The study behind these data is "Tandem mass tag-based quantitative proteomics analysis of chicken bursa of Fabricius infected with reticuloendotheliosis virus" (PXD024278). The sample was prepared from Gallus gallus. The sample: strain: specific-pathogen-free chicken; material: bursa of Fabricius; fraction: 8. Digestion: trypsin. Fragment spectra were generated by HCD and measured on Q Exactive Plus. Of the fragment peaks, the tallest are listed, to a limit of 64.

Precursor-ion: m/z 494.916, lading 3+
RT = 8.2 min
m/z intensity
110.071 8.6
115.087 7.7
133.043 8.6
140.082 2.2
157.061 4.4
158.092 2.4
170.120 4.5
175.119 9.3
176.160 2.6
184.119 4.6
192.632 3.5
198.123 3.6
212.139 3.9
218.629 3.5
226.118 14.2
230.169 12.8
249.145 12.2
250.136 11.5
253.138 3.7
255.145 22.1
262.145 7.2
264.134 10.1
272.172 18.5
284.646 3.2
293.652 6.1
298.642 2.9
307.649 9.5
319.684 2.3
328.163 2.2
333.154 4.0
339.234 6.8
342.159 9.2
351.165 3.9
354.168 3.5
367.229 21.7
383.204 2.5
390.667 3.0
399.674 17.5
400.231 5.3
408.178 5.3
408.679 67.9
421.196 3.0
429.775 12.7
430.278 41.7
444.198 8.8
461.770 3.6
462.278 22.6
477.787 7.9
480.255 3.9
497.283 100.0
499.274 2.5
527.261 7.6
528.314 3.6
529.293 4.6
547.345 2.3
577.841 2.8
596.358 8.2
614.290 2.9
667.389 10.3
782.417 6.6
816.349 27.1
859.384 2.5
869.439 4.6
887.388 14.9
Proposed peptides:
1. (+229.16)-HC(+57.02)SSDAVPQPR (near certain, 99%)
Modified residues: a TMT 6/10/11-plex tag on the N-terminus and carbamidomethylation on C2 | Chemical formula: C58[13C]4H100N19[15N]O20S | Order not shown by the fragments: none
Identified fragments: [(110.071, "immonium H"), (133.043, "immonium C(cam)"), (158.092, "y1-NH3"), (175.119, "y1"), (184.119, "b1++"), (198.123, "int. PQ-CO"), (226.118, "int. PQ"), (230.169, "whole tag"), (249.145, "y4++"), (255.145, "y2-NH3"), (264.134, "b2++"), (272.172, "y2"), (298.642, "b3-H2O++"), (307.649, "b3++"), (339.234, "a1"), (342.159, "b4-H2O++"), (351.165, "b4++"), (367.229, "b1"), (383.204, "y3-NH3"), (399.674, "b5-H2O++"), (400.231, "y3"), (408.679, "b5++"), (444.198, "b6++"), (480.255, "y4-NH3"), (497.283, "y4"), (527.261, "b2"), (614.290, "b3"), (667.389, "y6"), (782.417, "y7"), (816.349, "b5"), (869.439, "y8"), (887.388, "b6")]